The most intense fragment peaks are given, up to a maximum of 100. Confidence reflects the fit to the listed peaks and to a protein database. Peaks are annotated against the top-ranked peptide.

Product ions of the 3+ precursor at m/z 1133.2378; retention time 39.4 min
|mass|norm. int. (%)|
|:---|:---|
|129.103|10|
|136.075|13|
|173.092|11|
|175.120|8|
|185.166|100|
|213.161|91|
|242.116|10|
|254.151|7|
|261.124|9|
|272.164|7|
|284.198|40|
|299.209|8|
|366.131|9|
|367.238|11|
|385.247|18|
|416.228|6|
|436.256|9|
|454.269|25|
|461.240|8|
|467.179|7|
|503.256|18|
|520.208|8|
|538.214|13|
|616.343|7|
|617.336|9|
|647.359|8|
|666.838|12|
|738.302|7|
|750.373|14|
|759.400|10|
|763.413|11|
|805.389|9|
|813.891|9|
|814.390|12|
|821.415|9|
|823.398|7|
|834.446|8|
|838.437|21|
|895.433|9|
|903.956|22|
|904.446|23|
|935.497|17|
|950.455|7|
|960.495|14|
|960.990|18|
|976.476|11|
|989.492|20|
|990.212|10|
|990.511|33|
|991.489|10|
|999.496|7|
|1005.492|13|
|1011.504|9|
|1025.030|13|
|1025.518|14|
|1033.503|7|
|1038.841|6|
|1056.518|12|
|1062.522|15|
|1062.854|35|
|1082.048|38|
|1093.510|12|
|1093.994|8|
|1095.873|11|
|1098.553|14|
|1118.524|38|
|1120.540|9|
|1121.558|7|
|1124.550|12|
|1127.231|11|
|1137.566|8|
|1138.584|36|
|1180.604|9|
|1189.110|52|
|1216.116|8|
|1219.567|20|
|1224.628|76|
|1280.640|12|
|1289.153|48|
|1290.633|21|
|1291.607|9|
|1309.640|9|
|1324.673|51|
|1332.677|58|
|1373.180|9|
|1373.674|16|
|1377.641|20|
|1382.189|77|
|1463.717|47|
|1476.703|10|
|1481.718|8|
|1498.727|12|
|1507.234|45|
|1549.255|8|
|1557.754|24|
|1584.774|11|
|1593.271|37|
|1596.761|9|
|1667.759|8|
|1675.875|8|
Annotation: 136.075 (Imm-Y), 173.092 (AT internal), 175.120 (y1), 185.166 (a2), 213.161 (b2), 242.116 (SGP internal), 254.151 (VAT-H2O internal), 272.164 (VAT internal), 284.198 (b3), 366.131 (SYD internal), 367.238 (b4-H2O), 385.247 (b4), 416.228 (y4), 454.269 (b5-H2O), 467.179 (TSYD internal), 503.256 (y5), 616.343 (y6), 617.336 (b6-H2O), 666.838 (y12^2), 750.373 (b7), 759.400 (y14^2), 763.413 (y7), 821.415 (b8), 834.446 (y8), 838.437 (y16^2), 895.433 (y17-NH3^2), 903.956 (y17^2), 935.497 (y9), 950.455 (b9), 960.495 (y18^2), 960.990 (y18^2 iso1), 1025.030 (y19^2), 1033.503 (b20^2), 1038.841 (y29^3), 1062.522 (y30^3), 1062.854 (y30^3 iso1), 1082.048 (b21^2), 1098.553 (y10), 1127.231 (parent-H2O^3), 1138.584 (y21^2), 1180.604 (y22-NH3^2), 1189.110 (y22^2), 1216.116 (y23-NH3^2), 1224.628 (y23^2), 1280.640 (y24-NH3^2), 1289.153 (y24^2), 1309.640 (b25-NH3^2), 1324.673 (y25^2), 1332.677 (y12), 1373.180 (y26-H2O^2), 1373.674 (y26-NH3^2), 1382.189 (y26^2), 1463.717 (y27^2), 1498.727 (y28-NH3^2), 1507.234 (y28^2), 1549.255 (y29-NH3^2), 1557.754 (y29^2), 1584.774 (y30-NH3^2), 1593.271 (y30^2), 1675.875 (y16)
Possible peptides:
- IVATSYDAEATLNELMGTGKPHYTAFISGPSR - 99%
Elemental formula: C150H233N39O49S
Theoretical neutral mass: 3396.6660 Da
Mass error: +7.5 ppm
Bond coverage: 25 of 31
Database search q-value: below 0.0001
Source protein: LUD domain-containing protein (DVU_3032, Q726S4)
Position in protein: 153-184
Protein's organism: Nitratidesulfovibrio vulgaris
Observed mass: 3396.692 Da

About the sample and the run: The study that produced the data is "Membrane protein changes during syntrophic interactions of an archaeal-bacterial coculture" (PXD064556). The study's record names Nitratidesulfovibrio vulgaris str. Hildenborough and Methanococcus maripaludis S2. The sample: material: whole cells; medium: CCMA medium, anaerobic, 37 °C; time: stationary phase. Proteins were proteolysed with trypsin. For these measurements the instrument was Orbitrap Exploris 480 and fragmentation was done by HCD.